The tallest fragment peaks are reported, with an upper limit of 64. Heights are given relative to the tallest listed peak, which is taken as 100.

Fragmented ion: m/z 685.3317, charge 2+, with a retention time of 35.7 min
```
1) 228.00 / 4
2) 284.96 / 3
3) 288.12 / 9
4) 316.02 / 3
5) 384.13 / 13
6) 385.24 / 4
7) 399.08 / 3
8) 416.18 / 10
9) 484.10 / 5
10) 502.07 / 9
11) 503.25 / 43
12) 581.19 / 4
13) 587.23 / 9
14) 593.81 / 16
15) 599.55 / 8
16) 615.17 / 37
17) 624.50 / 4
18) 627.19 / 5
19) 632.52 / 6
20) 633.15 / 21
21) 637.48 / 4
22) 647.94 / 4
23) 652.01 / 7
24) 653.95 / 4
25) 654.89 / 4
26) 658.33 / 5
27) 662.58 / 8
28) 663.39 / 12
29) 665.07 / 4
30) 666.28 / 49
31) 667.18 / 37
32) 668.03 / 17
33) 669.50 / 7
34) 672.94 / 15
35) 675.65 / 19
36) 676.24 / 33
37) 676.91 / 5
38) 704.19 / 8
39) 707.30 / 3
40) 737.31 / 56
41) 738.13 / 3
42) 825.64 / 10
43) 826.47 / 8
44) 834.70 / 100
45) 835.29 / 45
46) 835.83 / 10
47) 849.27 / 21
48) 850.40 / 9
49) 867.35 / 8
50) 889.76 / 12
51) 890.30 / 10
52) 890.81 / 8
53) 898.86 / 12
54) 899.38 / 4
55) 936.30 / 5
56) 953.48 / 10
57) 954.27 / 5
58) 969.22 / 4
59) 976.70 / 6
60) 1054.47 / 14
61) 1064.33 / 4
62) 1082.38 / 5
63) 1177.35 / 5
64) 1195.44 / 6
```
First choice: EWTCIAYSQLR [0.99]
PTMs: none
Error: -0.6 ppm
Protein's organism: Homo sapiens
Cleavage: one end was not made by the enzyme
Explained peaks: 288.12 = y2; 316.02 = b2; 399.08 = b3-H2O; 416.18 = y3; 502.07 = b4-H2O; 503.25 = y4; 615.17 = b5-H2O; 633.15 = b5; 666.28 = y5; 676.24 = precursor-H2O++; 704.19 = b6; 737.31 = y6; 738.13 = y6 isotope; 849.27 = b7-H2O; 850.40 = y7; 867.35 = b7; 953.48 = y8; 1054.47 = y9; 1064.33 = b9-H2O; 1082.38 = b9; 1195.44 = b10

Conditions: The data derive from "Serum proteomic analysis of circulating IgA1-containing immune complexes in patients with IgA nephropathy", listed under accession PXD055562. Sample species: Homo sapiens. The study asks which serum proteins travel with IgA1 in circulating immune complexes in IgA nephropathy. Serum IgA1 from patients and healthy controls was purified and separated by size exclusion chromatography into three molecular forms: immune complexes, polymeric IgA1 and monomeric IgA1. Each form was proteolytically digested and its proteome profiled by LC-MS. The digesting enzyme was trypsin. For these measurements the instrument was LTQ Orbitrap Velos. Fragment tolerance: 0.5 m/z.